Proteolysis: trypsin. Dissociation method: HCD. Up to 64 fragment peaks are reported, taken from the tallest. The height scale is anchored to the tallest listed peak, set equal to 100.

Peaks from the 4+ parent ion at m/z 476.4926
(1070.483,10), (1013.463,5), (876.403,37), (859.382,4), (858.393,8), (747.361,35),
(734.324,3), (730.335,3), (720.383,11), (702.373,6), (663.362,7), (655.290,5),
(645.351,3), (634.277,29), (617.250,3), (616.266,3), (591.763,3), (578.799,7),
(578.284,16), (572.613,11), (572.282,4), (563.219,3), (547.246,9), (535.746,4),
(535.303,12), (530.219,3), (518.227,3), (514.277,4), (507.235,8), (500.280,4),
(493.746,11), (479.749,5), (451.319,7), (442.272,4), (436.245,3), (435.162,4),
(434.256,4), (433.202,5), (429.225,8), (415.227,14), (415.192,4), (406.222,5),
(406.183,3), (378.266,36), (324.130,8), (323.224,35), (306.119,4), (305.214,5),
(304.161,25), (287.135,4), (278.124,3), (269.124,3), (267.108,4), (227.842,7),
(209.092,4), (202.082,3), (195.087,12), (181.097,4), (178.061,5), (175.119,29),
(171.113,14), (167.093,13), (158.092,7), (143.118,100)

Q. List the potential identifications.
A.
- (+304.21)-AVTEQGHELSNEER (firm)

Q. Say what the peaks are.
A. 158.092 (y1-NH3), 175.119 (y1), 287.135 (y2-NH3), 304.161 (y2), 305.214 (intact tag), 306.119 (internal GHE-H2O), 324.130 (internal GHE), 415.192 (y3-H2O), 433.202 (y3), 507.235 (y8^2+), 514.277 (b7^2+), 530.219 (y4-NH3), 535.746 (y9^2+), 547.246 (y4), 578.799 (b8^2+), 616.266 (y5-H2O), 617.250 (y5-NH3), 634.277 (y5), 655.290 (y11-H2O^2+), 730.335 (y6-NH3), 747.361 (y6), 858.393 (y7-H2O), 859.382 (y7-NH3), 876.403 (y7), 1013.463 (y8), 1070.483 (y9)

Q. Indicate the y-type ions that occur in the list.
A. y1, y2, y3, y4, y5, y6, y7, y8 and y9.

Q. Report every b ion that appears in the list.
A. b7 and b8.

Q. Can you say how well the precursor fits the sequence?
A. The theoretical m/z is 476.4924, which gives an error of +0.5 ppm.